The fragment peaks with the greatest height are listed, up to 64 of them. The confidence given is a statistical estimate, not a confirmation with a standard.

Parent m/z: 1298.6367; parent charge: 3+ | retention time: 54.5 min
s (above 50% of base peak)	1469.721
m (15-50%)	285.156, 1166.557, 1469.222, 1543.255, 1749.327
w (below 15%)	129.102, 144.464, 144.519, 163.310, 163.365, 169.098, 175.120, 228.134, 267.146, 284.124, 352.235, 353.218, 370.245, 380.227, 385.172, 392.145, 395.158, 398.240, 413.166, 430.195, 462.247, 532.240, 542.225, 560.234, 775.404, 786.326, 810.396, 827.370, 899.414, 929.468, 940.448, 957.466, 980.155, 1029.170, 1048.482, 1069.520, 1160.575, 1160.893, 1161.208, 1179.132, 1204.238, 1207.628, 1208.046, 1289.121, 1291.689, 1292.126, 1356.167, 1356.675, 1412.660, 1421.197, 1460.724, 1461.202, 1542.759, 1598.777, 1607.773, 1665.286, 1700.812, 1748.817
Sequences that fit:
- LNGLPADEFPELPSFEQATVYQVEQNMLRDC(pam)IR: about even
Neutral mass: 3892.888 Da
Fragment assignments: 175.120 = y1+, 462.247 = y3+, 1069.520 = y17++, 1356.167 = y22++, 1469.222 = y24++, 1542.759 = y25++, 1748.817 = y29++, 228.134 = b2+, 285.156 = b3+, 398.240 = b4+, 810.396 = b8+, 957.466 = b9+, 1460.724 = y24-NH3++, 1598.777 = y26-NH3++, 267.146 = b3-H2O+, 380.227 = b4-H2O+, 940.448 = b9-NH3+, 1166.557 = b11-NH3+, 370.245 = a4+, 929.468 = a9+, 284.124 = int. PAD, 392.145 = int. DEF, 413.166 = int. PADE, 430.195 = int. EQAT, 560.234 = int. PADEF, 1356.675 = y22++ M+1

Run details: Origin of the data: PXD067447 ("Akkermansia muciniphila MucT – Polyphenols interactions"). The sample comes from Akkermansia muciniphila ATCC BAA-835. The sample: strain: MucT (ATCC BAA-835); material: cells; medium: basal medium; treatment: vehicle control; time: 12 h. Protease for the digest: trypsin. Recorded with HCD fragmentation (instrument: Orbitrap Exploris 480).